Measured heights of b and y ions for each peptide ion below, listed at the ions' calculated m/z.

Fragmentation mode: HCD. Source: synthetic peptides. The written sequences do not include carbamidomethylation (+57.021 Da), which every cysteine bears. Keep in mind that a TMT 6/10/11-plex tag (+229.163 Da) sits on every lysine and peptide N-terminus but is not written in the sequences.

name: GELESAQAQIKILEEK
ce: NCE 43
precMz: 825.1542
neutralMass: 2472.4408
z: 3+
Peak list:
287.1917	31.01% b1
376.2757	74.02% y1
416.2343	100.00% b2
505.3183	50.00% y2
529.3184	40.99% b3
609.3971	11.00% y6^2
634.3609	34.01% y3
658.3609	68.99% b4
665.9391	5.00% y7^2
729.9684	3.00% y8^2
745.3929	48.00% b5
747.4450	41.99% y4
765.4870	3.00% y9^2
807.4668	33.01% b11^2
816.4301	37.99% b6
860.5291	26.00% y5
864.0088	8.00% b12^2
865.0349	4.00% y11^2
908.5508	5.00% y12^2
920.5508	6.00% b13^2
944.4886	42.99% b7
985.0721	4.00% b14^2
1015.5258	24.00% b8
1143.5844	26.00% b9
1217.7870	8.00% y6
1256.6685	11.00% b10
1330.8710	3.00% y7
$$$$

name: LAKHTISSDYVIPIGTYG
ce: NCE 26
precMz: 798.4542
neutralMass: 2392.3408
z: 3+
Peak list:
239.1026	8.64% y2
340.1503	1.23% y3
397.1718	1.23% y4
607.3086	24.69% y6
706.4191	8.64% b9^2
720.3926	1.23% y7
787.9507	16.05% b10^2
837.4850	60.50% b11^2
894.0270	100.00% b12^2
942.5534	2.47% b13^2
999.0954	3.70% b14^2
1027.6062	2.47% b15^2
1078.1300	1.23% b16^2
$$$$

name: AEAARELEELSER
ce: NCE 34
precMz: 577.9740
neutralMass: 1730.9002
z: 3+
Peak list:
175.1190	100.00% y1
301.2073	8.00% b1
304.1616	6.00% y2
364.7163	34.01% b5^2
391.1936	16.00% y3
429.2375	15.00% b6^2
430.2499	25.00% b2
485.7796	7.00% b7^2
501.2870	21.00% b3
504.2776	38.99% y4
550.3009	37.99% b8^2
580.7990	3.00% y9^2
614.8222	87.01% b9^2
616.3175	4.00% y10^2
633.3203	37.01% y5
651.8361	39.99% y11^2
671.3642	34.01% b10^2
714.8802	36.01% b11^2
716.3574	7.00% y12^2
762.3629	27.00% y6
779.4016	66.02% b12^2
875.4469	15.00% y7
1004.4895	10.00% y8
$$$$

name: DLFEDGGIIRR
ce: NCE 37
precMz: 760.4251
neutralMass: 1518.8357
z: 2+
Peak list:
175.1190	100.00% y1
331.2201	3.00% y2
336.2192	7.00% y6^2
345.1971	45.00% b1
458.2812	23.00% b2
588.3302	26.00% y10^2
605.3496	18.99% b3
671.4311	46.00% y6
673.3693	27.00% b10^2
734.3922	26.00% b4
786.4581	7.00% y7
849.4192	77.00% b5
906.4406	11.00% b6
915.5007	4.00% y8
963.4621	37.01% b7
1062.5691	6.00% y9
1076.5461	25.00% b8
1175.6531	7.00% y10
1189.6302	15.00% b9
1345.7313	32.01% b10
$$$$

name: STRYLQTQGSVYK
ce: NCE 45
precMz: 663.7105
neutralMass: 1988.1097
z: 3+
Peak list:
287.6791	34.06% b3^2
317.2022	19.78% b1
376.2757	100.00% y1
418.2499	15.38% b2
425.7528	9.89% b5^2
489.7821	20.87% b6^2
506.2873	8.79% y7^2
539.3391	94.48% y2
574.3510	16.48% b3
604.3353	21.97% b8^2
632.8460	30.76% b9^2
638.4075	25.27% y3
676.3620	35.16% b10^2
725.4395	20.87% y4
782.4610	31.86% y5
850.4984	13.18% b5
910.5195	12.08% y6
978.5570	7.69% b6
1351.7168	8.79% b10
$$$$

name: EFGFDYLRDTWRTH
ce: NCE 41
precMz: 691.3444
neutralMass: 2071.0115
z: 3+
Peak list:
156.0768	100.00% y1
257.1244	17.00% y2
359.2128	37.99% b1
413.2256	4.00% y3
506.2812	18.99% b2
563.3027	58.98% b3
599.3049	6.00% y4
624.3176	11.00% y9^2
629.3269	3.00% b8^2
686.8404	9.00% b9^2
700.3525	18.99% y5
710.3711	15.00% b4
737.3642	4.00% b10^2
755.3653	1.00% y11^2
815.3795	9.00% y6
825.3980	77.98% b5
830.4039	6.00% b11^2
988.4614	9.00% b6
1101.5454	3.00% b7
$$$$

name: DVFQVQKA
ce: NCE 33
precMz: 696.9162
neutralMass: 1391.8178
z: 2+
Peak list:
345.1971	100.00% b1
444.2656	60.99% b2
447.3128	35.01% y2
575.3714	48.00% y3
591.3340	38.99% b3
652.3923	58.98% b7^2
674.4398	38.99% y4
719.3926	47.00% b4
802.4984	30.00% y5
818.4610	34.01% b5
946.5195	18.99% b6
949.5668	40.99% y6
1048.6353	28.00% y7
$$$$

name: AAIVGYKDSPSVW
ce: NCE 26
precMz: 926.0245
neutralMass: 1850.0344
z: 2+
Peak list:
205.0972	1.00% y1
301.2073	12.00% b1
304.1656	1.00% y2
372.2444	16.00% b2
485.3285	27.00% b3
488.2504	8.00% y4
575.2824	9.00% y5
581.3734	9.00% b7^2
584.3969	22.00% b4
638.8869	100.00% b8^2
641.4184	5.00% b5
682.4030	27.00% b9^2
730.9293	2.00% b10^2
774.4453	28.00% b11^2
804.4817	4.00% b6
823.9796	97.02% b12^2
1047.5673	3.00% y7
1210.6306	1.00% y8
1267.6520	7.00% y9
1276.7666	5.00% b8
1363.7986	2.00% b9
1366.7205	4.00% y10
1550.8416	1.00% y12
$$$$